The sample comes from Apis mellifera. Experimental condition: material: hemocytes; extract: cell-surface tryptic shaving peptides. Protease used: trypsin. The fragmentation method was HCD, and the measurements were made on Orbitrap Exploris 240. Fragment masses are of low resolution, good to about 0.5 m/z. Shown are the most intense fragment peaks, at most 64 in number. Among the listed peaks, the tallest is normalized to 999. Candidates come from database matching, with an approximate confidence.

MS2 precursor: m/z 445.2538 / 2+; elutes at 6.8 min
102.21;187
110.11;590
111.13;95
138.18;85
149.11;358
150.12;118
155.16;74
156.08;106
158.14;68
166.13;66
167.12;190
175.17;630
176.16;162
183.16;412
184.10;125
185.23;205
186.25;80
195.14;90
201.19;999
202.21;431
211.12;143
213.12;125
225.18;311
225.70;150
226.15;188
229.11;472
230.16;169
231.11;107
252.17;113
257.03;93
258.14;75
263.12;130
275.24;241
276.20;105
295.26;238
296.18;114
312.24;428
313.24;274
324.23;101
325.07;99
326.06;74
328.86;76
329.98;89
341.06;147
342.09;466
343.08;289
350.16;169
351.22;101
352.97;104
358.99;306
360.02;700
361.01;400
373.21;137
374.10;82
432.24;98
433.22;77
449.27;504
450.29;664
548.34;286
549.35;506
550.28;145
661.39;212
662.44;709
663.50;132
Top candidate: EVLVHHR
ID confidence: 98%
PTMs: none | Precursor mass error: +0.1 ppm | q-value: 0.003 | Protein match: Hexamerin 70b (Hex70b, Q6J4Q1) | Taxon: Apis mellifera | Neutral mass: 888.493 Da
Peak labels: 175.17 y1+ +R; 312.24 y2+ +H; 449.27 y3+ +H; 548.34 y4+ +V; 661.39 y5+ +L; 229.11 b2+ +EV; 342.09 b3+ +L; 158.14 y1-NH3+; 432.24 y3-NH3+; 211.12 b2-H2O+; 324.23 b3-H2O+; 201.19 a2+; 110.11 H immonium